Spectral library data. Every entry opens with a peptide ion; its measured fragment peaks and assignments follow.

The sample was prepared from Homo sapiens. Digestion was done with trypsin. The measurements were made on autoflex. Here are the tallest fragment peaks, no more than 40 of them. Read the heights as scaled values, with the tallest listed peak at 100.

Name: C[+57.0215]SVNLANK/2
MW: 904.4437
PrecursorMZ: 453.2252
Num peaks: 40
220.072 24 a2+
226.115 8
228.133 14 internal NL
244.130 7 y2-NH3+
248.068 12 b2+
261.153 32 y2+
299.169 10 internal NLA
301.143 14
315.165 8 y3-NH3+
327.200 10 internal VNL
329.124 23 b3-H2O+
332.191 41 y3+
347.136 13 b3+
399.135 7
414.233 13 internal SVNL
416.158 9
443.169 6 b4-H2O+
444.153 9 b4-NH3+
444.720 8 prec-NH3++
445.273 31 y4+
455.260 9
461.180 19 b4+
462.175 10
525.272 10
529.243 7
542.289 28 y5-NH3+
546.268 10 a5+
556.253 9 b5-H2O+
557.242 12 b5-NH3+
559.318 100 y5+
570.287 19
574.263 17 b5+
600.283 10
641.356 12 y6-NH3+
658.383 81 y6+
669.355 13
674.344 8
727.406 9 y7-H2O+
728.395 10 y7-NH3+
745.417 71 y7+
Conf.: 0.99

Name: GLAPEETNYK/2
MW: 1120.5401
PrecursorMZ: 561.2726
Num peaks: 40
356.142 5 internal PEE
385.172 3
440.702 53 y7++
476.222 13 y8++
529.341 5
542.784 3
543.762 4
552.768 9 prec-NH3++
554.203 4
571.233 9 internal PEETN
597.284 3 b6+
613.292 5
620.280 4
637.297 4
640.372 3
654.309 17 y5+
658.388 13
689.269 6
706.303 5
733.357 3
735.305 5
735.360 3
765.338 6 y6-H2O+
768.313 4
773.322 8
783.352 36 y6+
785.364 3
787.428 15
844.357 13
845.378 8
846.364 6
863.385 3 y7-NH3+
863.402 4
865.384 4
880.400 100 y7+
888.475 17
891.354 6
940.497 6
951.440 25 y8+
1007.431 4
Conf.: 0.99

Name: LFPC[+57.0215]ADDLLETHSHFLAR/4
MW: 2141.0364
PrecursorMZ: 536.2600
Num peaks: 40
233.161 20 a2+
359.241 31 y3+
389.054 13
404.216 15 y10+++
434.727 16
456.647 12
484.751 49 y8++
485.259 20
499.842 12
506.308 30 y4+
507.305 13
540.269 70 y9-H2O++
549.770 18
550.775 27
559.180 89 internal PC[+57.0215]ADD
560.176 15
591.280 16
605.804 15
605.819 20 y10++
620.269 16
627.967 13 y16+++
628.303 22 y16+++ 13C
628.975 19
643.370 37 y5+
644.363 24
656.317 16
672.263 38 internal PC[+57.0215]ADDL
679.799 15
714.383 14
719.857 17
720.374 19
730.400 100 y6+
756.815 13
777.385 42 y13++
812.904 43 y14++
867.445 15 y7+
884.428 17
893.417 21
968.508 15 y8+
969.512 42
Conf.: 0.99